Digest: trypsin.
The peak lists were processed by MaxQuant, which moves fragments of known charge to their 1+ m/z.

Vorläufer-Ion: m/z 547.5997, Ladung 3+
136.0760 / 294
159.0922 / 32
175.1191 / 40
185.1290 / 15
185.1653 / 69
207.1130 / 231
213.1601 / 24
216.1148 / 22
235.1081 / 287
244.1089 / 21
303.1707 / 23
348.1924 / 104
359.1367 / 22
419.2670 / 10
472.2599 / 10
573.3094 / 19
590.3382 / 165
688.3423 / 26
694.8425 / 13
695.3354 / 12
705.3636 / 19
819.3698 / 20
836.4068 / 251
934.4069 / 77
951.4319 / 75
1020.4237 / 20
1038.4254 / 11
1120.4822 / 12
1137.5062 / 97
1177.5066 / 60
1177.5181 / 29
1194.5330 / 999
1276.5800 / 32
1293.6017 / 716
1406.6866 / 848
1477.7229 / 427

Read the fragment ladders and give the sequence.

The neutral mass is 1639.777 Da for the 3+ precursor at m/z 547.5997.

For the y series, read from the C-terminus and start from water plus a proton (19.018):
y1 175.1191: +156.1013 = R
y ion 590.3382: +415.2191 = a gap that this step does not resolve
y ion 705.3636: +115.0254 = D
y ion 836.4068: +131.0432 = M
y ion 951.4319: +115.0251 = D
y ion 1137.5062: +186.0743 = W
y ion 1194.5330: +57.0268 = G
y ion 1293.6017: +99.0687 = V
y ion 1406.6866: +113.0849 = L/I
y ion 1477.7229: +71.0363 = A
Step from the last y ion to MH+: 163.06 = Y

The b ions, taken from the N-terminus, build up from a proton (1.007):
b2 235.1081: +234.1008 = a gap consistent with A + Y, or F + S, or H + P
b3 348.1924: +113.0843 = L/I

Reading, N- to C-terminus: YALVGWDMD[415.2191 Da]R (unresolved stretches are given as masses). L stands for leucine or isoleucine, which have the same mass.

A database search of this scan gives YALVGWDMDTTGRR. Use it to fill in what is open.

TTGR weighs 415.218, for the gap of 415.2191.
The peptide's calculated mass is 1639.778 Da.

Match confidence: 99%
Explained peaks: 136.08 = imm Y | 159.09 = imm W | 175.12 = y1 | 185.13 = internal AL | 185.17 = internal LV-CO | 207.11 = a2 | 213.16 = internal LV | 216.11 = internal GW-CO | 235.11 = b2 | 244.11 = internal GW | 348.19 = b3 | 359.14 = internal GWD | 472.26 = y4-NH3 | 573.31 = y5-NH3 | 590.34 = y5 | 688.34 = y6-NH3 | 694.84 = y12-H2O^2 | 695.34 = y12-NH3^2 | 705.36 = y6 | 836.41 = y7 | 934.41 = y8-NH3 | 951.43 = y8 | 1120.48 = y9-NH3 | 1137.51 = y9 | 1177.51 = y10-NH3 | 1194.53 = y10 | 1276.58 = y11-NH3 | 1293.60 = y11 | 1406.69 = y12 | 1477.72 = y13